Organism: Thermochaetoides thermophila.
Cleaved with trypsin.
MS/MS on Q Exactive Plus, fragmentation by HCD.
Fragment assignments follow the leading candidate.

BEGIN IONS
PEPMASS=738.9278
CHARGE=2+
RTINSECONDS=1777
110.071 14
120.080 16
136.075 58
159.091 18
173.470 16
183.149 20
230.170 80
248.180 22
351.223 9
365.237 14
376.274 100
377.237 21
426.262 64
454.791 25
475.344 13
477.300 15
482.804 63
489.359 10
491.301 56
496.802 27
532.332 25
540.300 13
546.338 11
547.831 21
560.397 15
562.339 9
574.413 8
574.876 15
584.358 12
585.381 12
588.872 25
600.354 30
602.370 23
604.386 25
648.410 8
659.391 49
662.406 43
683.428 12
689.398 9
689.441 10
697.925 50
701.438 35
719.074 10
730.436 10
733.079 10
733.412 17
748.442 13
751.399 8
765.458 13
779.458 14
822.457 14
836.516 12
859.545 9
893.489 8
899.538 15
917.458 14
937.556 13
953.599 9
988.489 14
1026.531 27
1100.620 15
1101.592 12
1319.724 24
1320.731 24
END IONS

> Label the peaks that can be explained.
120.080 [imm(F)], 136.075 [imm(Y)], 230.170 [intact tag], 376.274 [y1+], 377.237 [b1+], 489.359 [y2+], 540.300 [b2+], 560.397 [y3+], 689.441 [y4+], 836.516 [y5+], 917.458 [b5+], 937.556 [y6+], 988.489 [b6+], 1100.620 [y7+], 1101.592 [b7+]

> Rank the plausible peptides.
(tmt)-FYTFEAIK(tmt)
Reliability: very high
Likely also present: (tmt)-ELLYYDYQPLSPEK(tmt)/3 at m/z 739.40, with 585.381 [b3+], 602.370 [y3+], 689.398 [y4+], 748.442 [b4+], 899.538 [y6+], 1026.531 [b6+]